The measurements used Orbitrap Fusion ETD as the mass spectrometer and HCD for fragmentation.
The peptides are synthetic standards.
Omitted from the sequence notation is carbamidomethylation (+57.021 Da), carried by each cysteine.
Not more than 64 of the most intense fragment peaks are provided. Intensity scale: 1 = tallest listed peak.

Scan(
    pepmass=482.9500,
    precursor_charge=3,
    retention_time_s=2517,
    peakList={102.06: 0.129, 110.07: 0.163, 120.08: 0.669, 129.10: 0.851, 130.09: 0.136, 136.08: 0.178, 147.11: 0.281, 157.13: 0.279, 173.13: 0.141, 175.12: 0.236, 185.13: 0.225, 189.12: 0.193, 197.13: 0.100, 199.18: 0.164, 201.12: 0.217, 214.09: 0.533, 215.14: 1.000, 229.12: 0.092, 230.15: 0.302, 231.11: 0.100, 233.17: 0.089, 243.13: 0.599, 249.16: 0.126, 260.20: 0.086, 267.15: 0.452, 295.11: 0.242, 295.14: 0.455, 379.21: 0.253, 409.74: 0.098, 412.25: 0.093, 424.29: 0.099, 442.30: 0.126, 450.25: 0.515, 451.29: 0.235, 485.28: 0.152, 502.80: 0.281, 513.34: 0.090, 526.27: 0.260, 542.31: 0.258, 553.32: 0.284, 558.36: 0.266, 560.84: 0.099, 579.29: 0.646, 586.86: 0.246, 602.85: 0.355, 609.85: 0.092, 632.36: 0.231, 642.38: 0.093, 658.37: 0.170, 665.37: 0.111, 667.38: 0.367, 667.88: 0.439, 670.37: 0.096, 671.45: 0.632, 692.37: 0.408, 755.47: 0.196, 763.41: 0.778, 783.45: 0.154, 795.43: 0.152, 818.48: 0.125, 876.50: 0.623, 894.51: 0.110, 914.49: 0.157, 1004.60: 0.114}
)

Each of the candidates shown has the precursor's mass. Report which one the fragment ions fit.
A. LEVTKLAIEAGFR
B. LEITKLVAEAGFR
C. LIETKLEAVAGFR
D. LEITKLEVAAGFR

Option A. b and y ions matched in the spectrum: 14 for A, 7 for B, 4 for C and 6 for D.

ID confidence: very strong
Annotated peaks:
* 215.14 = a2+
* 763.41 = y7+
* 120.08 = imm F
* 579.29 = y5+
* 876.50 = y8+
* 243.13 = b2+
* 450.25 = y4+
* 667.88 = y12++ M+1
* 692.37 = y6+
* 667.38 = y12++
* 602.85 = y11++
* 230.15 = internal-TK
* 553.32 = y10++
* 502.80 = y9++
* 157.13 = internal-LA-CO
* 379.21 = y3+
* 175.12 = y1+
* 185.13 = internal-LA
* 201.12 = internal-VT
* 755.47 = b7+
* 658.37 = y12-H2O++
* 173.13 = internal-VT-CO
* 102.06 = imm E
* 442.30 = internal-VTKL
* 1004.60 = y9+
* 229.12 = internal-EV